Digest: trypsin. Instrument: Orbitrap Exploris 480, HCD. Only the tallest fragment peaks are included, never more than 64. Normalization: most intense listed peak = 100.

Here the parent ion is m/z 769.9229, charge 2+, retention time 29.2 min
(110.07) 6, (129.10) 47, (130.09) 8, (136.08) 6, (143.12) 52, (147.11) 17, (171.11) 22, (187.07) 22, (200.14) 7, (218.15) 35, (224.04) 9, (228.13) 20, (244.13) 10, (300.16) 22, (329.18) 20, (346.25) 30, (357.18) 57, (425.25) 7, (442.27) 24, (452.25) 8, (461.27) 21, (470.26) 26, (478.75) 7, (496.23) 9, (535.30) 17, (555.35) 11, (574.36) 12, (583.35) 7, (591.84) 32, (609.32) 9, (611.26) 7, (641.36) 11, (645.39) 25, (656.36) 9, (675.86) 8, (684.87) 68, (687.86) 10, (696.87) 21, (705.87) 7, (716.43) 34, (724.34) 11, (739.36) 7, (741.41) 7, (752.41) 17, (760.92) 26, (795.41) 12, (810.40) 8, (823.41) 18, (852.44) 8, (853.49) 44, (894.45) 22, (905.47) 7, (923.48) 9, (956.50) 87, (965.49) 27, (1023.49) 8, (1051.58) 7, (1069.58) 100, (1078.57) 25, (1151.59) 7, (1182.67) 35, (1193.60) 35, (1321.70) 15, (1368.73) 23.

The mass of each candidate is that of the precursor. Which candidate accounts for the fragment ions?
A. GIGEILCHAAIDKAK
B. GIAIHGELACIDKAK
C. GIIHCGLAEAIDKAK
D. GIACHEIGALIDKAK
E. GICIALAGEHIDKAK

GIGEILCHAAIDKAK (A). b and y ion matches: 30 for A, 14 for B, 16 for C, 16 for D and 14 for E.

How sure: 99%
Annotation:
1069.58	y10
956.50	y9
684.87	y13^2
357.18	b4
143.12	a2
129.10	y1-18
853.49	y8
1193.60	b12
1182.67	y11
218.15	y2
716.43	y7
591.84	y11^2
346.25	y3
965.49	b10
760.92	prec-18^2
470.26	b5
1078.57	b11
645.39	y6
442.27	a5
1368.73	y13
187.07	GE internal
171.11	b2
300.16	IGE internal
894.45	b9
461.27	y4
696.87	b14^2
228.13	b3
329.18	a4
823.41	b8
147.11	y1
535.30	y10^2
1321.70	b13
574.36	y5
555.35	a6
687.86	b14-18^2
244.13	DK internal
656.36	y12^2
130.09	y1-17
452.25	b5-18
675.86	y13-18^2
583.35	b6
741.41	y14^2
1051.58	y10-18
478.75	y9^2
200.14	a3
110.07	imm H